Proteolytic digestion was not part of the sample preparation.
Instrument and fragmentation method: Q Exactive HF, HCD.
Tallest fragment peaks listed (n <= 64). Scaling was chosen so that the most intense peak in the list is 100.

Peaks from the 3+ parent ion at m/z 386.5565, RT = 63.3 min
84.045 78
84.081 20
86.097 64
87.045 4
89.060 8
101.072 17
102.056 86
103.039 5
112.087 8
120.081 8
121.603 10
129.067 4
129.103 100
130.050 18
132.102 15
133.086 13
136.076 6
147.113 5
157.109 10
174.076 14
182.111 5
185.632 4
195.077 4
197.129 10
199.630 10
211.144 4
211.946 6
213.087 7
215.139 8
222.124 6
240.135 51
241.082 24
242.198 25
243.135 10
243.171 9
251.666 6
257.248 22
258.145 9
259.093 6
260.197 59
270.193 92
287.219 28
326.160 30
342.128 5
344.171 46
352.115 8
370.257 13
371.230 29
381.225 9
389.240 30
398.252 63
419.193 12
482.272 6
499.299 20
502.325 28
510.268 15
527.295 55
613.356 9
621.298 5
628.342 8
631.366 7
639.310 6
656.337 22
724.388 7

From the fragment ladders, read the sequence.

Given a precursor m/z of 386.5565 and a charge of 3+, the neutral mass equals 1156.648 Da.

y series from the C-terminal end, starting value H2O + H+ (19.018):
y1 132.102: +113.084 = L/I
y2 260.197: +128.095 = K
y3 389.240: +129.043 = E
y4 502.325: +113.085 = L/I
y5 631.366: +129.041 = E
From: last y ion; to: whole peptide (MH+); difference: 526.29 = a gap, left open

b series (read from the N-terminus; start 1.007, a proton):
b2 270.193: +269.186 = a gap consistent with L/I + R
b3 398.252: +128.059 = Q
b4 527.295: +129.043 = E
b5 656.337: +129.042 = E

So far the sequence reads <gap 269.186>QEELEKL, with masses in place of the unread parts. Leu and Ile weigh the same, so both are written L.

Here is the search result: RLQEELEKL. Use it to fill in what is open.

269.186 Da is RL, whose residues add up to 269.185.
Total: 1156.645 Da calculated, 1156.648 Da from the precursor.

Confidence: 99%
Fragment assignments:
y1: 132.102
y2: 260.197
y3: 389.240
y4: 502.325
y4^2: 251.666
y5: 631.366
b2: 270.193
b3: 398.252
b3^2: 199.630
b4: 527.295
b5: 656.337
y2-17: 243.171
y3-18: 371.230
y5-18: 613.356
b3-17: 381.225
b4-17: 510.268
b5-17: 639.310
a2: 242.198
a3: 370.257
a4: 499.299
a5: 628.342
internal-EL-28: 215.139
internal-EK-18: 240.135
internal-EE-18: 241.082
internal-EL: 243.135
internal-EK: 258.145
internal-EE: 259.093
E-18 immonium: 84.045
K-17 immonium: 84.081
L/I immonium: 86.097
Q immonium: 101.072
E immonium: 102.056
R-17 immonium: 112.087